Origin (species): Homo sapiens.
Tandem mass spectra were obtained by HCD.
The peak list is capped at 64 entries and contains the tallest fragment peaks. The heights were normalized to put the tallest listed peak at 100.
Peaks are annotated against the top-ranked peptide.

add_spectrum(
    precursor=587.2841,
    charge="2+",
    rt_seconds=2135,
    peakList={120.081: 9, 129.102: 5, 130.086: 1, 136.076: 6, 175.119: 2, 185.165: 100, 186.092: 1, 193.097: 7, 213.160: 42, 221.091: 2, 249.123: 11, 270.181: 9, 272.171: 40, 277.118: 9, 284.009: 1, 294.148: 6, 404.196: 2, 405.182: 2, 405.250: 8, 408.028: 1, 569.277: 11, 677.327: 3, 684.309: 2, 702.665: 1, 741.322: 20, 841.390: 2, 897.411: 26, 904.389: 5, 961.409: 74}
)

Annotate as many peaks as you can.
imm F 120.081; y1-H2O 129.102; y1-NH3 130.086; imm Y 136.076; a2 185.165; internal GY-CO 193.097; b2 213.160; internal GY 221.091; b3 270.181; y2-NH3 277.118; y2 294.148; y3-H2O 404.196; y3-NH3 405.182; y4 569.277; y6-CH4SO 677.327; y5 684.309; y6 741.322; y8-CH4SO 897.411; y7 904.389; y8 961.409

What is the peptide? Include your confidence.
IVGYGDFQM[Oxidation]K
How sure: 99%

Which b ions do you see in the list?
b2 and b3.

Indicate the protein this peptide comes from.
Pre-rRNA-processing protein TSR1 homolog (TSR1, Q2NL82), residues 291 to 300.